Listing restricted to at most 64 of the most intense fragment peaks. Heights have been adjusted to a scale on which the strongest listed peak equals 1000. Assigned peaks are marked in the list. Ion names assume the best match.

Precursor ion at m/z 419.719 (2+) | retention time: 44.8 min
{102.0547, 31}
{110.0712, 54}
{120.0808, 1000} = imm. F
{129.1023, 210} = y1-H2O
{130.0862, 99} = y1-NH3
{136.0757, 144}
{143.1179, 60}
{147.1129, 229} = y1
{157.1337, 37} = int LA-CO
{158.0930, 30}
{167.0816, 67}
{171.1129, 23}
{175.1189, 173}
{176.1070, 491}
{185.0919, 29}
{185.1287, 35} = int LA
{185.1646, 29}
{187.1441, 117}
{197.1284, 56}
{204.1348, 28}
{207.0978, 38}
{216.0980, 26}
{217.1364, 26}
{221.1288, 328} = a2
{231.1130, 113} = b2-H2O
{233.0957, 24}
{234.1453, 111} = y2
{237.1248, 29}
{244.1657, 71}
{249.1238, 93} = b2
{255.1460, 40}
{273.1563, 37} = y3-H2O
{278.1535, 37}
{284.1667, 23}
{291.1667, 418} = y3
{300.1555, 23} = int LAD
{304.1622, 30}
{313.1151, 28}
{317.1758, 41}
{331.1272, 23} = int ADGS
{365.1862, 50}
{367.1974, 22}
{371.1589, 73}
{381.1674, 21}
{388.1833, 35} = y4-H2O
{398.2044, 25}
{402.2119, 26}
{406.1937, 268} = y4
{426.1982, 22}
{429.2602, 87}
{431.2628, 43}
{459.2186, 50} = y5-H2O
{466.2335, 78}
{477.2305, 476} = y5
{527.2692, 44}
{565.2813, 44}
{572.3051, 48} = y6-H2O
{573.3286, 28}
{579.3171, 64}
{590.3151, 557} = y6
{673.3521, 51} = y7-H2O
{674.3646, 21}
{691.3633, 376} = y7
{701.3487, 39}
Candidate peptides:
1. FTLADGSK (99%)
Molecular formula: C37H59N9O13
Backbone bonds with an ion: 7 of 7
Measured neutral mass: 837.423 Da
Cleavage: one end was not made by the enzyme

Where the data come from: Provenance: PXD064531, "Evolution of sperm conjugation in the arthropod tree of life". Sample details: organism: Cuerna striata; material: spermatostyles (pooled from several males); extract: SDS-PAGE gel slice, in-gel tryptic digest; fraction: gel slice 2. Proteolysis was carried out with trypsin. The data come from Orbitrap Fusion Lumos.